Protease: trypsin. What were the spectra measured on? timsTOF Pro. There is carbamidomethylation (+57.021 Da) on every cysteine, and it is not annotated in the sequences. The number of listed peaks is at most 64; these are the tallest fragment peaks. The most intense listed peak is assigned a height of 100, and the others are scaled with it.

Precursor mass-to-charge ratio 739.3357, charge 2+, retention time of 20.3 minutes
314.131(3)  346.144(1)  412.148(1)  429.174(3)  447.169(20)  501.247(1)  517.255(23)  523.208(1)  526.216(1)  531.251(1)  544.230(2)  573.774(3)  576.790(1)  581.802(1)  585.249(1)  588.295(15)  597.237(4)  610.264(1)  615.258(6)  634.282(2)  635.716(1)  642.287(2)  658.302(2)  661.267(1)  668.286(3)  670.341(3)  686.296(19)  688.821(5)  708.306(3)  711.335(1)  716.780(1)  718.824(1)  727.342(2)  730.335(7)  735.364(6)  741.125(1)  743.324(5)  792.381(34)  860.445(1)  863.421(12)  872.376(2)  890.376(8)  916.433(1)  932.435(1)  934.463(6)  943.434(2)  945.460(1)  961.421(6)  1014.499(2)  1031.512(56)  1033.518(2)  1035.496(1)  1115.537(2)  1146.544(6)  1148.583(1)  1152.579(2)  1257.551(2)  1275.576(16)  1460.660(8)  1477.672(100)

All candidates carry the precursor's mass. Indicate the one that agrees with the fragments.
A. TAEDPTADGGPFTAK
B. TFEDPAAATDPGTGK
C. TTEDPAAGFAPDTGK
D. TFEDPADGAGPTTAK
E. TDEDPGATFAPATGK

Final answer: C, TTEDPAAGFAPDTGK. The number of matched b and y ions is 5 for A, 1 for B, 18 for C, 1 for D and 1 for E.

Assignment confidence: almost certain
Fragment matches: 1477.672 = precursor | 1031.512 = y11 | 792.381 = y8 | 517.255 = y5 | 447.169 = b4 | 686.296 = b7 | 1275.576 = y13 | 588.295 = y6 | 863.421 = y9 | 890.376 = b9 | 730.335 = precursor-H2O++ | 934.463 = y10 | 735.364 = y7 | 1146.544 = y12 | 961.421 = b10 | 615.258 = b6 | 743.324 = b8 | 688.821 = y14++ | 314.131 = b3-H2O | 668.286 = b7-H2O | 573.774 = y12++ | 544.230 = b5 | 1257.551 = y13-H2O | 872.376 = b9-H2O | 658.302 = a7 | 1014.499 = y11-NH3 | 526.216 = b5-H2O